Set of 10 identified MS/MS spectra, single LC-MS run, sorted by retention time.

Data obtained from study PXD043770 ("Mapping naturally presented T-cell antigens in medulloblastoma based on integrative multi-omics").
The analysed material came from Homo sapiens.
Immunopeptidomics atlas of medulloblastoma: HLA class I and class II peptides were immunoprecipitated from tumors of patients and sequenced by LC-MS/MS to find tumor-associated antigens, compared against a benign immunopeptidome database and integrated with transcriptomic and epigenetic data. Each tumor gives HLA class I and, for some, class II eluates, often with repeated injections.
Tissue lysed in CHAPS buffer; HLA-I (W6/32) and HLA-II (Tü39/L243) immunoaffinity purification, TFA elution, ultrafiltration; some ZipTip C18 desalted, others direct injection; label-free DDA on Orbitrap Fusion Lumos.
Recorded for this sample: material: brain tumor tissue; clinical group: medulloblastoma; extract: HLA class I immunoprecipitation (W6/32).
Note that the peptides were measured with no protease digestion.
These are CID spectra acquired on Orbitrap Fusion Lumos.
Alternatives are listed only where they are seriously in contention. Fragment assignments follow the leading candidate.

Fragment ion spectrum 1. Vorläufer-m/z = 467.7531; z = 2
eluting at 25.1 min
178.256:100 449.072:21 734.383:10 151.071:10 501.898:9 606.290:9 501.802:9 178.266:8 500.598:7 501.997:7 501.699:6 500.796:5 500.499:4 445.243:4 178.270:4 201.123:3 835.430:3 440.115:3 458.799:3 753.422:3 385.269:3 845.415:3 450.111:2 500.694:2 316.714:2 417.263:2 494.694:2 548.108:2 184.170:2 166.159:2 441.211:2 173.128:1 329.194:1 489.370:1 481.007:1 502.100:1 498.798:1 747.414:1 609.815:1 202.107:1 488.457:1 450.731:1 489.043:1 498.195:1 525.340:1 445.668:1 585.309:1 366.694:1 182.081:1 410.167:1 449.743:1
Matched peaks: 182.081 = y1 +Y | 410.167 = y4 +GGN | 606.290 = y6 +PV | 734.383 = y7 +K | 835.430 = y8 +T | 201.123 = b2 +VT | 525.340 = b5 +KPV | 753.422 = b8 +GGN | 173.128 = a2
Possible sequences: {"VTKPVGGNY": 0.90}
Measured neutral mass: 933.492 Da; Residues the ladder does not order: P4-V5, G6-N8

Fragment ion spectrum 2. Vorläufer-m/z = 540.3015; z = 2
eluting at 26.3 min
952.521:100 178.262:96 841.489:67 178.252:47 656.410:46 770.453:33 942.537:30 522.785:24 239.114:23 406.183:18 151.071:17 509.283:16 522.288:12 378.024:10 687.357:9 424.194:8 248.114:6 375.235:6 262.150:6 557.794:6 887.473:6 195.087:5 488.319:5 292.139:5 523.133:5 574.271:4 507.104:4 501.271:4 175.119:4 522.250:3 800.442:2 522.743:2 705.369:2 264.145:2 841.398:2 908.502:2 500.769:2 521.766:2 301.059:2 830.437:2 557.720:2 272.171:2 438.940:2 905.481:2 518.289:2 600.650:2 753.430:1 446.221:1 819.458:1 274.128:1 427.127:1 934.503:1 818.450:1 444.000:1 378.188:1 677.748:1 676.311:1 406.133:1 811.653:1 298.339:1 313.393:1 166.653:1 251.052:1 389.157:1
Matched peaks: 175.119 = y1 +R | 262.150 = y2 +S | 375.235 = y3 +L | 656.410 = y6 +LPA | 424.194 = b4 | 705.369 = b7 +LPA | 818.450 = b8 +L | 905.481 = b9 +S | 406.183 = b4-18 | 687.357 = b7-18 | 800.442 = b8-18 | 887.473 = b9-18 | 819.458 = b8 iso1
Possible sequences: {"GQHTLPALSR": 0.99}
Source protein: Regulator of G-protein signaling 3 (RGS3, P49796); Measured neutral mass: 1078.588 Da; Residues the ladder does not order: G1-T4, L5-A7

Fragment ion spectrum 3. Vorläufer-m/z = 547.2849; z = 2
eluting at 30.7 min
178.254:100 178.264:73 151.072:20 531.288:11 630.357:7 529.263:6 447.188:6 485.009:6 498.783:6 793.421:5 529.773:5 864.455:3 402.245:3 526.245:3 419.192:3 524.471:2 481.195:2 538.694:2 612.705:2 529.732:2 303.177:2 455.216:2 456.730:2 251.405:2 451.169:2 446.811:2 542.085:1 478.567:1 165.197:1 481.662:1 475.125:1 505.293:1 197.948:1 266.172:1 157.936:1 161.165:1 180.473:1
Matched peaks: 303.177 = y2 +QR | 402.245 = y3 +V | 531.288 = y4 +E | 630.357 = y5 +V | 793.421 = y6 +Y | 864.455 = y7 +A | 447.188 = b4-17
Possible sequences: {"QTAYVEVQR": 0.90}
Source protein: Zinc finger protein 106 (ZNF106, Q9H2Y7); Measured neutral mass: 1092.555 Da; Residues the ladder does not order: Q1-T2, Q8-R9

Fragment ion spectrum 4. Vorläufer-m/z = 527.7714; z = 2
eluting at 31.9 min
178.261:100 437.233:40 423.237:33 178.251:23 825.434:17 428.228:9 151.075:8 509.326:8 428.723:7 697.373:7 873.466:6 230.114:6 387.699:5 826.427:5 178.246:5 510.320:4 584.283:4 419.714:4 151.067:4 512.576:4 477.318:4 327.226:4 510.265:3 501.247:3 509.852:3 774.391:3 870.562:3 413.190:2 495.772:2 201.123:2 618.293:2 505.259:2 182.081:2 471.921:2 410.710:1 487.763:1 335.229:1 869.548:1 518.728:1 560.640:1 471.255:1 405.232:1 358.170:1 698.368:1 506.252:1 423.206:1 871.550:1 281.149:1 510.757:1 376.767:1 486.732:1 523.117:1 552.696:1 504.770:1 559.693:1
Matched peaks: 182.081 = y1 +Y | 281.149 = y2 +V | 584.283 = y4 +M(ox)R | 697.373 = y5 +L | 825.434 = y6 +Q | 230.114 = b2 +TQ | 358.170 = b3 +Q | 471.255 = b4 +L | 618.293 = b5 +M(ox) | 774.391 = b6 +R | 387.699 = b6^2 | 873.466 = b7 +V | 437.233 = b7^2 | 428.228 = b7-18^2 | 428.723 = b7-17^2 | 495.772 = precursor-64^2
Possible sequences: {"TQQLM(ox)RVY": 0.99}
Measured neutral mass: 1053.528 Da; Residues the ladder does not order: T1-Q2

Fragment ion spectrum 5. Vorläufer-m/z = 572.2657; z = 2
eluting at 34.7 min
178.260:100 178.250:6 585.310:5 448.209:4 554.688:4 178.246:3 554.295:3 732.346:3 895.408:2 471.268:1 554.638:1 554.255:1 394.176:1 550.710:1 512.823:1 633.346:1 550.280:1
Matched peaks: 471.268 = y4 | 585.310 = y5 +N | 732.346 = y6 +M(ox) | 895.408 = y7 +Y | 448.209 = y7^2 | 394.176 = b3-18
Possible sequences: {"FTYM(ox)NPAQR": 0.90}
Source protein: Transcription factor SOX-9 (SOX9, P48436); Measured neutral mass: 1142.517 Da; Residues the ladder does not order: F1-T2, P6-R9

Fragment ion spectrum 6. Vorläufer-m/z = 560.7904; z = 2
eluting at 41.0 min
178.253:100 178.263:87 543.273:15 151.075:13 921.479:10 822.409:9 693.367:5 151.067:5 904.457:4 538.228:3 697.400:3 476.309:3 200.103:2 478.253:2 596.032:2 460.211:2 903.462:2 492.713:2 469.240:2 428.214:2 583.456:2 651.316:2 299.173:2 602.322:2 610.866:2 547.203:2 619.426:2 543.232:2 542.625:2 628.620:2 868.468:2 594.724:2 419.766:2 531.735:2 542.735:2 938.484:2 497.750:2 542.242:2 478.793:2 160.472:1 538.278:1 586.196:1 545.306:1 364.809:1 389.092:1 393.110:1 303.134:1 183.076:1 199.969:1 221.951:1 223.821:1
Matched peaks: 693.367 = y6 | 822.409 = y7 +E | 921.479 = y8 +V | 200.103 = b2 +AQ | 299.173 = b3 +V | 428.214 = b4 +E | 697.400 = b6 +LR | 868.468 = b8 +GN | 478.253 = b9^2 +S | 903.462 = y8-18 | 904.457 = y8-17 | 183.076 = b2-17
Possible sequences: {"AQVELRGNSF": 0.99}
Source protein: Integrin alpha-IIb (ITGA2B, P08514); Measured neutral mass: 1119.566 Da; Residues the ladder does not order: A1-Q2, L5-R6, G7-N8

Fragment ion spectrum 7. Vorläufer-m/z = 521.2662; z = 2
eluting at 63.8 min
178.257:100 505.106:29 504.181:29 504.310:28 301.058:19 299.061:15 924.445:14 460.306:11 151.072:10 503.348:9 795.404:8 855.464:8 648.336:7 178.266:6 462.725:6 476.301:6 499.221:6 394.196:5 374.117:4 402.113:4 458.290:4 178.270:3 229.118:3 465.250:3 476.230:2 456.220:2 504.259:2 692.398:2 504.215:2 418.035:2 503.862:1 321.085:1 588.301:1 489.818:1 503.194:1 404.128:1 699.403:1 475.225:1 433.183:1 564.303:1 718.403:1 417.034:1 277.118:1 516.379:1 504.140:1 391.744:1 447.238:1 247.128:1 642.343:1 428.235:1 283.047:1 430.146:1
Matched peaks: 247.128 = y2 +EV | 394.196 = y3 +F | 564.303 = y5 +GL | 692.398 = y6 +K | 855.464 = y7 +Y | 428.235 = y7^2 | 648.336 = b6 | 795.404 = b7 +F | 924.445 = b8 +E | 462.725 = b8^2 | 229.118 = y2-18
Possible sequences: {"DAYKGLFEV": 0.90}
Source protein: Adipocyte plasma membrane-associated protein (APMAP, Q9HDC9); Measured neutral mass: 1040.518 Da; Residues the ladder does not order: D1-A2, G5-L6

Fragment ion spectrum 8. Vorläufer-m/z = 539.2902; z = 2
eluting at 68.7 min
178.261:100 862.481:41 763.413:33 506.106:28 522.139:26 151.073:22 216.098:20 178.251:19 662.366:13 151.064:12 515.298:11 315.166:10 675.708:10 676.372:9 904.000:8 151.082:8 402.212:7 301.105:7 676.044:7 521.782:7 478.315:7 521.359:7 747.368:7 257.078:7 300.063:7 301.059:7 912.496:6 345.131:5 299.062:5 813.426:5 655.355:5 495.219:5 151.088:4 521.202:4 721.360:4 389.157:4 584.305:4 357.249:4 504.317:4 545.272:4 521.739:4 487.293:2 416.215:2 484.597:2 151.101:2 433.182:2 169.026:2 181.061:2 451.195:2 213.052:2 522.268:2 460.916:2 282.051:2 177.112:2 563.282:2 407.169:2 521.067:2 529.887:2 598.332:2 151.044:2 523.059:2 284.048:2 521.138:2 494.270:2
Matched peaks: 402.212 = y3 +HVF | 515.298 = y4 +L | 662.366 = y5 +F | 763.413 = y6 +T | 862.481 = y7 +V | 216.098 = b2 +SQ | 315.166 = b3 +V | 416.215 = b4 +T | 563.282 = b5 +F | 676.372 = b6 +L | 813.426 = b7 +H | 912.496 = b8 +V | 545.272 = b5-18
Possible sequences: {"SQVTFLHVF": 0.99}
Source protein: Very long chain fatty acid elongase 7 (ELOVL7, A1L3X0); Measured neutral mass: 1076.566 Da; Residues the ladder does not order: S1-Q2

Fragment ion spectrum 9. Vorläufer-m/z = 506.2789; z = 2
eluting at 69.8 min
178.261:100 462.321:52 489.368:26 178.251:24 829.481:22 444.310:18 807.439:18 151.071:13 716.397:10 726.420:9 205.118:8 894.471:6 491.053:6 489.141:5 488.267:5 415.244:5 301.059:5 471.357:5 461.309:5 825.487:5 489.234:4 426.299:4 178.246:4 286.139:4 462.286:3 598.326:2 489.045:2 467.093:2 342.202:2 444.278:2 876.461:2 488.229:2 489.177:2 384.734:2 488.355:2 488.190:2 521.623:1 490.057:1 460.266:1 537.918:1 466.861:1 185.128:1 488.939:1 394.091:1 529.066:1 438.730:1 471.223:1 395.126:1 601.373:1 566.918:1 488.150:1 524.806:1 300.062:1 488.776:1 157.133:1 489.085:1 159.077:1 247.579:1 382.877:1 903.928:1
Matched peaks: 205.118 = y2 +SV | 598.326 = y5 +FFV | 726.420 = y6 +K | 825.487 = y7 +V | 286.139 = b3 +DAV | 807.439 = b7 | 894.471 = b8 +S | 876.461 = b8-18 | 438.730 = b8-18^2 | 159.077 = a2
Possible sequences: {"DAVKFFVSV": 0.90}
Source protein: C-Jun-amino-terminal kinase-interacting protein 3 (MAPK8IP3, Q9UPT6); Measured neutral mass: 1010.543 Da; Residues the ladder does not order: D1-A2, F5-V7

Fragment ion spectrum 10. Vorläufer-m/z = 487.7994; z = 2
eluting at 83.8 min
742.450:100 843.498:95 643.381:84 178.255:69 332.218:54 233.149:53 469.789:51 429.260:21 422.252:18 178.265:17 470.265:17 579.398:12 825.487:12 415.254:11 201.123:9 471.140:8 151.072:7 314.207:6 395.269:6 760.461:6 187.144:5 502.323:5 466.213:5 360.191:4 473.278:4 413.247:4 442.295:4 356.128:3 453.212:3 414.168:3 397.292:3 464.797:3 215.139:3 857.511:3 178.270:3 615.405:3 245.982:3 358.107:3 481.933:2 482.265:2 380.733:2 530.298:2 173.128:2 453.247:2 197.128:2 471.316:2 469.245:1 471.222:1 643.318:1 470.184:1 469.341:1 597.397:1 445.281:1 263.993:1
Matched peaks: 233.149 = y2 +TI | 332.218 = y3 +V | 502.323 = y5 +GI | 615.405 = y6 +I | 197.128 = b2 +VP | 360.191 = b3 +Y | 473.278 = b4 +I | 530.298 = b5 +G | 643.381 = b6 +I | 742.450 = b7 +V | 843.498 = b8 +T | 215.139 = y2-18 | 314.207 = y3-18 | 597.397 = y6-18 | 760.461 = y7-18 | 857.511 = y8-18 | 825.487 = b8-18 | 445.281 = a4 | 173.128 = internal VT-28 | 201.123 = internal VT
Possible sequences: {"VPYIGIVTI": 0.99}
Source protein: Signal peptidase complex catalytic subunit SEC11A (SEC11A, P67812); Measured neutral mass: 973.584 Da; Residues the ladder does not order: V1-P2